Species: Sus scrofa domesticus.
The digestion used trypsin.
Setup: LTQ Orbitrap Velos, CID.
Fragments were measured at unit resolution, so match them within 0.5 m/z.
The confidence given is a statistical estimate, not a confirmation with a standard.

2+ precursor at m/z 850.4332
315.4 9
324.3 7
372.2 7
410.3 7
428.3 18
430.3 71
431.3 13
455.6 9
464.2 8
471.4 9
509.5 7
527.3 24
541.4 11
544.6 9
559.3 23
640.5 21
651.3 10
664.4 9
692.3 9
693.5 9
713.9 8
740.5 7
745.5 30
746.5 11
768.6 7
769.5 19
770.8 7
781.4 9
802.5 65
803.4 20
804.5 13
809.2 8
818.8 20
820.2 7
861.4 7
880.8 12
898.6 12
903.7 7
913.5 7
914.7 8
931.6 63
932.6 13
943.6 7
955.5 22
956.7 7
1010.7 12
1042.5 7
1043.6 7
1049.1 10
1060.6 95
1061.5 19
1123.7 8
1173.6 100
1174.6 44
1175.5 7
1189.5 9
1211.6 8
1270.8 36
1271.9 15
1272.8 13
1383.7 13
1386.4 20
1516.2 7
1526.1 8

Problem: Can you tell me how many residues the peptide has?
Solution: 15 residues long.

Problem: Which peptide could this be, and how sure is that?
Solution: GKELVLEEGWEPASR
Assignment confidence: 99%

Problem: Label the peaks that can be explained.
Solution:
| m/z | ion |
|---|---|
| 430.3 | y4 |
| 559.3 | y5 |
| 745.5 | y6 |
| 802.5 | y7 |
| 931.6 | y8 |
| 1060.6 | y9 |
| 1173.6 | y10 |
| 693.5 | y12^2 |
| 315.4 | b3 |
| 428.3 | b4 |
| 527.3 | b5 |
| 640.5 | b6 |
| 769.5 | b7 |
| 898.6 | b8 |
| 955.5 | b9 |
| 1270.8 | b11 |
| 541.4 | y5-H2O |
| 913.5 | y8-H2O |
| 1042.5 | y9-H2O |
| 1043.6 | y9-NH3 |
| 410.3 | b4-H2O |
| 509.5 | b5-H2O |
| 1123.7 | b10-H2O |
| 431.3 | y4 M+1 |
| 746.5 | y6 M+1 |
| 803.4 | y7 M+1 |
| 932.6 | y8 M+1 |
| 956.7 | b9 M+1 |
| 1061.5 | y9 M+1 |
| 1174.6 | y10 M+1 |
| 1271.9 | b11 M+1 |

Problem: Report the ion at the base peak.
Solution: Identity of m/z 1173.6: y10 - the last 10 residues (LEEGWEPASR), charge 1+.

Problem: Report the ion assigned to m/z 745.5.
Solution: m/z 745.5 is assigned as y6, that is, the last 6 residues (WEPASR), charge 1+.

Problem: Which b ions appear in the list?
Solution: b3, b4, b5, b6, b7, b8, b9 and b11.